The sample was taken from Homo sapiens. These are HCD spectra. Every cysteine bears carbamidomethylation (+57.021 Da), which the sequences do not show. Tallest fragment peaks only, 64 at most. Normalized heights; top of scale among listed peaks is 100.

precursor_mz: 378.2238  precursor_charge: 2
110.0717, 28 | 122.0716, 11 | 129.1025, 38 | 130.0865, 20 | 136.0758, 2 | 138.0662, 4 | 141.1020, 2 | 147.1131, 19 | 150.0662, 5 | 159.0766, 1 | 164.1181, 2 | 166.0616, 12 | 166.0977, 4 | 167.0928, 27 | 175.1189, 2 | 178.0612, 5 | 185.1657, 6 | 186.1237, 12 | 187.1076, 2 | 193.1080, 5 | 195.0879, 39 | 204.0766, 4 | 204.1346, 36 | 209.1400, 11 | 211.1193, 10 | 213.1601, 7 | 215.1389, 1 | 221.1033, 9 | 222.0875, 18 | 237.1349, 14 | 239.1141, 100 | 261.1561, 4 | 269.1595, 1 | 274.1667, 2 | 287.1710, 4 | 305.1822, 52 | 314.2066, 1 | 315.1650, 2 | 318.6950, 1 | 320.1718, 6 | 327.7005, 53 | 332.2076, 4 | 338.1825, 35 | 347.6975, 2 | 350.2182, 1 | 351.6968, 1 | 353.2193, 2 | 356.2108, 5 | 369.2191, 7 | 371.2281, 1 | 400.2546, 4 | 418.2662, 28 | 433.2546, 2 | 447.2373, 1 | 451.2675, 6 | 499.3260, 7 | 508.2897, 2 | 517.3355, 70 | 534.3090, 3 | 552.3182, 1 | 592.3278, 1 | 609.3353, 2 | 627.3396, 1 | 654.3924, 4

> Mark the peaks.
immonium H at 110.0717; y1-H2O at 129.1025; y1-NH3 at 130.0865; y1 at 147.1131; internal-TG at 159.0766; internal-VL-CO at 185.1657; y2-H2O at 186.1237; y2-NH3 at 187.1076; y2 at 204.1346; internal-HV-CO at 209.1400; a2 at 211.1193; internal-VL at 213.1601; internal-LT at 215.1389; b2-H2O at 221.1033; internal-HV at 237.1349; b2 at 239.1141; y3-H2O at 287.1710; y3 at 305.1822; internal-VLT at 314.2066; y6-H2O^2+ at 318.6950; b3-H2O at 320.1718; y6^2+ at 327.7005; b3 at 338.1825; internal-HVL at 350.2182; prec-H2O^2+ at 369.2191; internal-VLTG at 371.2281; y4-H2O at 400.2546; y4 at 418.2662; b4-H2O at 433.2546; b4 at 451.2675; y5-H2O at 499.3260; y5 at 517.3355; b5-H2O at 534.3090; b5 at 552.3182; b6 at 609.3353; y6 at 654.3924

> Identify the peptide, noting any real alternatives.
THVLTGK
Probability: 0.99

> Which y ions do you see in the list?
y1, y2, y3, y4, y5 and y6.

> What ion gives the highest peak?
The identity of the m/z 239.1141 peak is b2: the first 2 residues (TH), charge 1+.

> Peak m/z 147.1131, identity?
For m/z 147.1131, the assignment is y1: the last residue (K), charge 1+.